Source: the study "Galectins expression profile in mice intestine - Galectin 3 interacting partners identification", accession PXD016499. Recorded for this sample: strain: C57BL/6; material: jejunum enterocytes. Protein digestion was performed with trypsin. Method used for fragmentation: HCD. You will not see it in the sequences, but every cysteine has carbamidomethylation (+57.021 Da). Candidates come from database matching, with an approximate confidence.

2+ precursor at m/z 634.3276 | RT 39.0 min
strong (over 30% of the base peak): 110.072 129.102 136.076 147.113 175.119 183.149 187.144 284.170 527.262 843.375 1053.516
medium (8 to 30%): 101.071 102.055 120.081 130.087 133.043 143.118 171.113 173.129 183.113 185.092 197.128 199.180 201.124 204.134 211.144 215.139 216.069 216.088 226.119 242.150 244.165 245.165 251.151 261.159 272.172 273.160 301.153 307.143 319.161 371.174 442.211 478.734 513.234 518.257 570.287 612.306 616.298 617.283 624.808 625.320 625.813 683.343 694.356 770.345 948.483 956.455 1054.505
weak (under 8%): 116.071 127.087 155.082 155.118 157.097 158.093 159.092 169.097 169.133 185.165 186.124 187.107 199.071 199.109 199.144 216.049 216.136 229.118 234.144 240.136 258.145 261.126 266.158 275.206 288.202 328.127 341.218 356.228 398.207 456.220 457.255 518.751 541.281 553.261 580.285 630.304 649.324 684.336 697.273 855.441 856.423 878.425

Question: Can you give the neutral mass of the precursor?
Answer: That works out to 1266.641 Da: (m/z − 1.00728) × 2.

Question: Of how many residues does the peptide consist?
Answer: 12 residues long.

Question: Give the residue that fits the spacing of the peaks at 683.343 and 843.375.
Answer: Spacing 160.032 -> cysteine (C) with carbamidomethylation, residue mass 160.031.

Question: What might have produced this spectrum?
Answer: {"TLPLCAVGGDHK": 0.99}

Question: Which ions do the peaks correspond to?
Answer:
  110.072 immonium H
  129.102 y1-H2O
  130.087 y1-NH3
  133.043 immonium C(cam)
  147.113 y1
  187.144 a2
  197.128 b2-H2O
  215.139 b2
  266.158 y2-H2O
  284.170 y2
  371.174 internal-PLC
  442.211 internal-PLCA
  456.220 y4
  478.734 y9²⁺
  513.234 y5
  518.257 y10-H2O²⁺
  518.751 y10-NH3²⁺
  527.262 y10²⁺
  541.281 internal-PLCAV
  612.306 y6
  625.320 precursor-H2O²⁺
  625.813 precursor-NH3²⁺
  683.343 y7
  843.375 y8
  956.455 y9
  1053.516 y10